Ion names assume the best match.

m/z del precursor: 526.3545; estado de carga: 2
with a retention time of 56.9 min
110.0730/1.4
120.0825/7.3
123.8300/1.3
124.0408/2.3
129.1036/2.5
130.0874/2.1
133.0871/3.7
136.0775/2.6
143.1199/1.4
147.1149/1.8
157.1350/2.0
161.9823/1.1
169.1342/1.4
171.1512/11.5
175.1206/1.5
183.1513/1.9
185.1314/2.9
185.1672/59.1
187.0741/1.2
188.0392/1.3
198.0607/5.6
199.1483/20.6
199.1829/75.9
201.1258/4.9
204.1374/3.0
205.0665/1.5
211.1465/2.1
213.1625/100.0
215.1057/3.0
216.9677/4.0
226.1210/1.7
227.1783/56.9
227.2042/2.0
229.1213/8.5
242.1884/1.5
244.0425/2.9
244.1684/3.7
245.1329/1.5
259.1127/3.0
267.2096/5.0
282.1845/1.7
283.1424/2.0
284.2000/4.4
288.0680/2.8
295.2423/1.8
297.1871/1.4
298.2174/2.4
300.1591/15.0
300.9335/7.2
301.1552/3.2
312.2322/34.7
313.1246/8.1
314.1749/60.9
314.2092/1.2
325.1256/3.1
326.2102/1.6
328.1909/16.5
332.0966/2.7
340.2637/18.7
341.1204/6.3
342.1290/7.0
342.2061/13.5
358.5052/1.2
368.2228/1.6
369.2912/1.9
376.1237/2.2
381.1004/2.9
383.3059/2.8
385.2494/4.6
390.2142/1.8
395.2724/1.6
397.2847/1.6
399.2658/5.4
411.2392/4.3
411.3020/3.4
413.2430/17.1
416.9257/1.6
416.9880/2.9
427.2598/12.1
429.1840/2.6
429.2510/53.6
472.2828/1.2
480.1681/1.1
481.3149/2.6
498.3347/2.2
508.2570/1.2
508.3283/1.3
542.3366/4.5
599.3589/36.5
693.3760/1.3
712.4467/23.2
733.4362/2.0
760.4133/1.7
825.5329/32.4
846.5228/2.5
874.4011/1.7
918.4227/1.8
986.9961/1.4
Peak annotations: 147.11 y1 +K, 204.14 y2 +G, 429.25 y5 +PGA, 542.34 y6 +L, 599.36 y7 +G, 712.45 y8 +L, 825.53 y9 +L, 227.18 b2 +LI, 340.26 b3 +L, 129.10 y1-H2O, 130.09 y1-NH3, 199.18 a2, 226.12 internal PGA, 283.14 internal PGAG, 284.20 internal LLG, 397.28 internal ILLG
Best match: LILLGLPGAGK
Estimated confidence: 99%
Molecular formula: C50H90N12O12
Monoisotopic mass: 1050.6801 Da
Share of listed intensity explained: 37%
Backbone bonds with an ion: 7 of 10
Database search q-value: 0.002
Neutral mass: 1050.694 Da

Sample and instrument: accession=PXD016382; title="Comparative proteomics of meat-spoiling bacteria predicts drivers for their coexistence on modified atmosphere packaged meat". Recorded for this sample: material: bacterial cells; medium: meat simulation medium; time: exponential growth phase. Proteins were proteolysed with trypsin. Instrument used: Q Exactive HF-X. Fragmentation used: HCD.